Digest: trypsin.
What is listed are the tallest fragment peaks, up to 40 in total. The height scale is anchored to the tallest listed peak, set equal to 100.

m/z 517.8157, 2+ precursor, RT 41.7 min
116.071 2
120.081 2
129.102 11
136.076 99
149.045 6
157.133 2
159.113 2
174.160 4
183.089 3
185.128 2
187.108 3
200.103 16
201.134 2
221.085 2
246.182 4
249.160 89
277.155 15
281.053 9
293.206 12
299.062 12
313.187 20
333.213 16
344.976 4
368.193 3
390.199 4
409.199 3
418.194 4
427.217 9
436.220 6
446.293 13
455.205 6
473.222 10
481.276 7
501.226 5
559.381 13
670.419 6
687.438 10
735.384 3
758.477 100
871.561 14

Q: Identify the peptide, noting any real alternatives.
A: YIAQLLSVK
Certainty: 99%
Other possibilities: none

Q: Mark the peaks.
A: 758.477 [y7] | 136.076 [immonium Y] | 249.160 [a2] | 313.187 [int. IAQ] | 333.213 [y3] | 200.103 [int. AQ] | 277.155 [b2] | 871.561 [y8] | 446.293 [y4] | 559.381 [y5] | 129.102 [y1-H2O] | 687.438 [y6] | 670.419 [y6-NH3] | 246.182 [y2] | 187.108 [int. SV] | 157.133 [int. IA-CO] | 185.128 [int. IA] | 159.113 [int. SV-CO]

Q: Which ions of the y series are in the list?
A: y2, y3, y4, y5, y6, y7 and y8.

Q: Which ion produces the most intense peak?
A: At m/z 758.477: y7, corresponding to the last 7 residues (AQLLSVK), charge 1+.

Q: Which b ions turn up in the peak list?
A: b2.

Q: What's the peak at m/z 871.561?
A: The peak at m/z 871.561 comes from y8, that is, the last 8 residues (IAQLLSVK), charge 1+.